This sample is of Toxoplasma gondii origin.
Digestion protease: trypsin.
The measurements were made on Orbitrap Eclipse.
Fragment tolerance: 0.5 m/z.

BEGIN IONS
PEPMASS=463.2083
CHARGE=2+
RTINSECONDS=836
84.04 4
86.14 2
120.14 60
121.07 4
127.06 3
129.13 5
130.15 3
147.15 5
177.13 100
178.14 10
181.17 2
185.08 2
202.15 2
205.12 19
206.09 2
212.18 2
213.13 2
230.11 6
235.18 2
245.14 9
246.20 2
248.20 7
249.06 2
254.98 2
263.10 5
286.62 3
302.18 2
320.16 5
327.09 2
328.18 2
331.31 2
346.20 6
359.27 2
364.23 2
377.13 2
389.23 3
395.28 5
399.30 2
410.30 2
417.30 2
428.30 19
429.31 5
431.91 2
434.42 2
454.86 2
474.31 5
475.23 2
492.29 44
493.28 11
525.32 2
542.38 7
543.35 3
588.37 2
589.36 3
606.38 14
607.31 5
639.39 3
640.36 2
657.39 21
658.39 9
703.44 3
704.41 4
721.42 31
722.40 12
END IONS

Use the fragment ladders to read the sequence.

With a charge of 2+, the precursor at m/z 463.2083 amounts to 924.402 Da as a neutral molecule.

y series | from C-terminus | start H2O + H+ (19.018):
y1 147.15: +128.13 = K/Q
y2 248.20: +101.05 = T
y3 395.28: +147.08 = maybe F, or M(+15.99)
y4 492.29: +97.01 = P
y5 606.38: +114.09 = N
y6 721.42: +115.04 = D
Mass difference, last y ion to MH+: 203.99 = a gap that may be F + G, or G + M(+15.99) (this step gives no order)

b series, read from the N-terminus, starting from a proton (1.007):
b2 205.12: +204.11 = a gap that may be F + G, or G + M(+15.99) (this step gives no order)
b3 320.16: +115.04 = D

Result: {204.11}DNP{147.08}T(K/Q), incomplete where a mass is shown.

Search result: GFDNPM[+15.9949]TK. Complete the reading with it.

204.11: GF, 204.090 by calculation
147.08: M[+15.9949], 147.035 by calculation
The whole peptide comes to 924.401 Da, against 924.402 measured.

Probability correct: 99%
Fragment matches: 120.14 [immonium F]; 129.13 [y1-18]; 147.15 [y1]; 177.13 [a2]; 205.12 [b2]; 230.11 [y2-18]; 248.20 [y2]; 302.18 [b3-18]; 320.16 [b3]; 377.13 [y3-18]; 395.28 [y3]; 474.31 [y4-18]; 492.29 [y4]; 493.28 [y4 13C]; 589.36 [y5-17]; 606.38 [y5]; 607.31 [y5 13C]; 703.44 [y6-18]; 704.41 [y6-17]; 721.42 [y6]; 722.40 [y6 13C]